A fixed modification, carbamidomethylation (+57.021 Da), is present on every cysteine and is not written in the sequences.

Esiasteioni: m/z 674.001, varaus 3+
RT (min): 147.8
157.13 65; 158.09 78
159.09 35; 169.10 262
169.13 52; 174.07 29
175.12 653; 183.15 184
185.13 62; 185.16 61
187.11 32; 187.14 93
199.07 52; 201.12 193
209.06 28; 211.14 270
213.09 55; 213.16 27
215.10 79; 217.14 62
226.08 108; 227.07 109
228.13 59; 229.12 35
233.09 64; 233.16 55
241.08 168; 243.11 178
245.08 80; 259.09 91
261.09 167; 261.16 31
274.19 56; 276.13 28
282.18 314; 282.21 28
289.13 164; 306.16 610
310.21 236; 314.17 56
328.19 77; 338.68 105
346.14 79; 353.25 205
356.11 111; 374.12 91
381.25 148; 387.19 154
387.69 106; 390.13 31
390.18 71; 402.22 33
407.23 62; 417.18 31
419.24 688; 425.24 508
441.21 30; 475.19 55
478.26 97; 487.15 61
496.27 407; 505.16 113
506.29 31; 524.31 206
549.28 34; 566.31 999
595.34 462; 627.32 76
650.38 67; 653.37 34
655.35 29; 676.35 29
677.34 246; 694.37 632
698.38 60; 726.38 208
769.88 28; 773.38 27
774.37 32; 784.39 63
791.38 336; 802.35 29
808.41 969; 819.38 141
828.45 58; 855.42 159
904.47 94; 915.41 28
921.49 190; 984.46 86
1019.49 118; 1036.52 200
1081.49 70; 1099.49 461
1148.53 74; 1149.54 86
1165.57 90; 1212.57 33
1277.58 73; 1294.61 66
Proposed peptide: APLVDVMEEDLNQFLMR (very high)
Molecular formula: C88H142N22O28S2 | Monoisotopic mass: 2018.9805 Da | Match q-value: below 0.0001 | Protein's organism: Ruegeria pomeroyi | Measured neutral mass: 2018.981 Da
Ions assigned: 175.12 = y1 | 306.16 = y2 | 419.24 = y3 | 566.31 = y4 | 694.37 = y5 | 808.41 = y6 | 921.49 = y7 | 1036.52 = y8 | 1165.57 = y9 | 1294.61 = y10 | 169.10 = b2 | 282.18 = b3 | 381.25 = b4 | 496.27 = b5 | 595.34 = b6 | 726.38 = b7 | 855.42 = b8 | 984.46 = b9 | 1099.49 = b10 | 1212.57 = b11 | 158.09 = y1-NH3 | 289.13 = y2-NH3 | 402.22 = y3-NH3 | 549.28 = y4-NH3 | 677.34 = y5-NH3 | 791.38 = y6-NH3 | 904.47 = y7-NH3 | 1019.49 = y8-NH3 | 1148.53 = y9-NH3 | 1277.58 = y10-NH3 | 478.26 = b5-H2O | 1081.49 = b10-H2O | 353.25 = a4 | 698.38 = a7 | 183.15 = int. PL-CO | 185.16 = int. LV-CO | 187.11 = int. VD-CO | 201.12 = int. DL-CO | 211.14 = int. PL | 213.16 = int. LV | 215.10 = int. VD | 227.07 = int. ED-H2O | 228.13 = int. LN | 229.12 = int. DL | 233.09 = int. ME-CO | 233.16 = int. FL-CO | 241.08 = int. EE-H2O | 243.11 = int. NQ | 245.08 = int. ED | 259.09 = int. EE | 261.09 = int. ME | 261.16 = int. FL | 276.13 = int. QF | 310.21 = int. PLV | 314.17 = int. VDV | 328.19 = int. LVD | 346.14 = int. DVM | 356.11 = int. EED-H2O | 374.12 = int. EED | 390.13 = int. MEE | 390.18 = int. NQF | 425.24 = int. PLVD | 475.19 = int. DVME | 505.16 = int. MEED | 524.31 = int. PLVDV | 1149.54 = y9-NH3 isotope

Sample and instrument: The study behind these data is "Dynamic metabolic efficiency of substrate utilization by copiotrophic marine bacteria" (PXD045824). Organisms in this study: Alteromonas macleodii and Ruegeria pomeroyi DSS-3. Conditions of this sample: strain: DSS-3; material: cells; medium: glucose + acetate. Protein cleavage by trypsin. The spectra were recorded on Orbitrap Fusion.